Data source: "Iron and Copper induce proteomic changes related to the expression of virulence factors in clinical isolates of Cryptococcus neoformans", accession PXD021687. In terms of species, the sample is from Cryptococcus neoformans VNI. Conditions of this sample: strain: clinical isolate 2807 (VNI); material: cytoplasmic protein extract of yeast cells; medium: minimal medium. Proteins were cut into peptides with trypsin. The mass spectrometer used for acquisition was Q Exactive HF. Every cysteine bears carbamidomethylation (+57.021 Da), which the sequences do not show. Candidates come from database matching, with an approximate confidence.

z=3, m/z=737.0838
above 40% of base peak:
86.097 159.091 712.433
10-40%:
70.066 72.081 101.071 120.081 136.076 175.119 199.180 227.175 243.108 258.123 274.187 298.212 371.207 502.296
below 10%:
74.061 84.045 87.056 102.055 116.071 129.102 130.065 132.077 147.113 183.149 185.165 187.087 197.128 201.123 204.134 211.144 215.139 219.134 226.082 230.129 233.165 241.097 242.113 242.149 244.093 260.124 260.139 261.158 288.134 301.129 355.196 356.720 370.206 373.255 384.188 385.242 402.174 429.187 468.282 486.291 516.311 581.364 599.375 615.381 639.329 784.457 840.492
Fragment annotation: y1+ = 175.119, y2+ = 274.187, y3+ = 373.255, y4+ = 502.296, y5+ = 615.381, y6+ = 712.433, y6++ = 356.720, y7+ = 840.492, b2+ = 227.175, b3+ = 298.212, b4+ = 385.242, b5+ = 486.291, b6+ = 599.375, b9+ = 784.457, b5-H2O+ = 468.282, b6-H2O+ = 581.364, a2+ = 199.180, PI-CO internal = 183.149, TL-H2O internal = 197.128, PI internal = 211.144, TL internal = 215.139, AST-H2O internal = 242.113, GAL internal = 242.149, NQ internal = 243.108, AST internal = 260.124, TW-CO internal = 260.139, TW internal = 288.134, WN internal = 301.129, TWN internal = 402.174, WNQ internal = 429.187, immonium P = 70.066, immonium V = 72.081, immonium T = 74.061, immonium E-H2O = 84.045, immonium L/I = 86.097, immonium N = 87.056, immonium Q = 101.071, immonium E = 102.055, immonium W = 159.091
Suggested sequence: ILASTLGGALATWNQPIEVVR (confident)
From protein: Tricarboxylate carrier (CNAG_06096, J9VY28); Protein positions: 209-229; Species: Cryptococcus neoformans; Precursor neutral mass: 2208.230 Da